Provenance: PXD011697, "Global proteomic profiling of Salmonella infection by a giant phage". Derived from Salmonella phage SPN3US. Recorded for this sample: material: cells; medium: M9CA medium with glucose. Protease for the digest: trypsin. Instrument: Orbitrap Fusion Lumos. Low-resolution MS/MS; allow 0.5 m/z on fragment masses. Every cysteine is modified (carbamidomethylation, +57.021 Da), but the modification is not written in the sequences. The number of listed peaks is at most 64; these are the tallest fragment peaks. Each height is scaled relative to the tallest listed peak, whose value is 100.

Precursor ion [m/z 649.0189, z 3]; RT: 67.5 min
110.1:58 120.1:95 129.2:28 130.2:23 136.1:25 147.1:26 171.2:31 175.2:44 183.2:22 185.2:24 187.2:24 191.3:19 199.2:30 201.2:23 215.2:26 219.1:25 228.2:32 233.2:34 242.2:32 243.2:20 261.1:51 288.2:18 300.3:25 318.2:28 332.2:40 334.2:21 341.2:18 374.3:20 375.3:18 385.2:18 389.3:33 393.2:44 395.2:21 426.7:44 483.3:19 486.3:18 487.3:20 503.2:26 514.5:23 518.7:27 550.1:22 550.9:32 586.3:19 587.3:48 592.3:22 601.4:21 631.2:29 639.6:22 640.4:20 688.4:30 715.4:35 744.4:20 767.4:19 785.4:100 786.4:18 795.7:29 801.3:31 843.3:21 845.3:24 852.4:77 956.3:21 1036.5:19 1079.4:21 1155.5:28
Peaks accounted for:
175.2,y_1 +R
288.2,y_2 +I
385.2,y_3 +P
486.3,y_4 +T
587.3,y_5 +T
688.4,y_6 +T
785.4,y_7 +P
393.2,y_7(2+)
550.9,y_10(2+) +ITT
171.2,b_2 +LG
318.2,b_3 +F
845.3,b_8
389.3,a_4
120.1,F immonium
786.4,y_7+i
First choice: LGFVNQGEITTPTTTPIR
Assignment confidence: 0.99
Also possible: none
Calculated mass: 1944.0316 Da | Mass error: +1.7 ppm | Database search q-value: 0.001 | Order taken from the database: L1-G2, V4-E8, I9-T11